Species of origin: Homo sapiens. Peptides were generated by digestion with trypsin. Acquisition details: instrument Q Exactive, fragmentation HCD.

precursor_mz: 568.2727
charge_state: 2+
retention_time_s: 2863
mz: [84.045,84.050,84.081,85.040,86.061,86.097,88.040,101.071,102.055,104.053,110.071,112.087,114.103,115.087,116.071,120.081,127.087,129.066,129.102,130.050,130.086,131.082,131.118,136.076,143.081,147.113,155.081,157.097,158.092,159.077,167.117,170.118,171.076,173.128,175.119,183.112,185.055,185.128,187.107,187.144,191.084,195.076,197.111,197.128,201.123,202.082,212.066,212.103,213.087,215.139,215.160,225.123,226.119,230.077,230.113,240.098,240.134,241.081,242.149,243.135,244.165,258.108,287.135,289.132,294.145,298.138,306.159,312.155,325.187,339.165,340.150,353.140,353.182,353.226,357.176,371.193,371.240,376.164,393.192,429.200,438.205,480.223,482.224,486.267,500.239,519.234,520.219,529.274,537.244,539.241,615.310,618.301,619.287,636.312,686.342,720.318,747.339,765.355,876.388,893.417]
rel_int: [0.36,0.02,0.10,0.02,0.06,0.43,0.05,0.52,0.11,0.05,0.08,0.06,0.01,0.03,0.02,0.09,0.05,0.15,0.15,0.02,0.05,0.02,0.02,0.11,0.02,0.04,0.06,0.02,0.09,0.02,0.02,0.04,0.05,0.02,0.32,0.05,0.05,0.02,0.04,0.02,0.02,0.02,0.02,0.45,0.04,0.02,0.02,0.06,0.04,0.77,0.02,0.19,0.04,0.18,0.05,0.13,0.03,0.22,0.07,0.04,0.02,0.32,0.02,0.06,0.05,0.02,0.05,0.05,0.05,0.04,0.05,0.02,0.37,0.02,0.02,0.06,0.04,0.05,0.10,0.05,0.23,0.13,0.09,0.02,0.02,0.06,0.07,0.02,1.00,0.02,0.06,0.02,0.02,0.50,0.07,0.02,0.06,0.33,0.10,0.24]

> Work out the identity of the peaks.
84.045 -> Imm-E-H2O; 86.097 -> Imm-L/I; 101.071 -> Imm-Q; 102.055 -> a(1); 104.053 -> Imm-M; 112.087 -> Imm-R-NH3; 129.102 -> int VG-CO; 157.097 -> int VG; 158.092 -> y(1)-NH3; 175.119 -> y(1); 215.139 -> a(2); 225.123 -> b(2)-H2O; 230.113 -> int QE-CO; 240.098 -> int QE-H2O; 242.149 -> int IQ; 243.135 -> b(2); 258.108 -> int QE; 289.132 -> y(2)-NH3; 306.159 -> y(2); 339.165 -> int QEV-H2O; 353.182 -> b(3)-H2O; 357.176 -> int QEV; 371.193 -> b(3); 376.164 -> y(3)-NH3; 393.192 -> y(3); 438.205 -> y(8)-H2O^2; 480.223 -> y(4); 482.224 -> b(4)-H2O; 500.239 -> b(4); 519.234 -> y(5)-H2O; 520.219 -> y(5)-NH3; 537.244 -> y(5); 618.301 -> y(6)-H2O; 619.287 -> y(6)-NH3; 636.312 -> y(6); 747.339 -> y(7)-H2O; 765.355 -> y(7); 876.388 -> y(8)-NH3; 893.417 -> y(8)

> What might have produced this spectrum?
- EIQEVGSSMR: 0.99

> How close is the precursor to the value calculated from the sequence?
The mass error is -2.7 ppm, as the calculated m/z is 568.2742.

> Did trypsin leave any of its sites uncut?
No missed cleavages.

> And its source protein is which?
Fibromodulin (FMOD, Q06828), residues 211 to 220.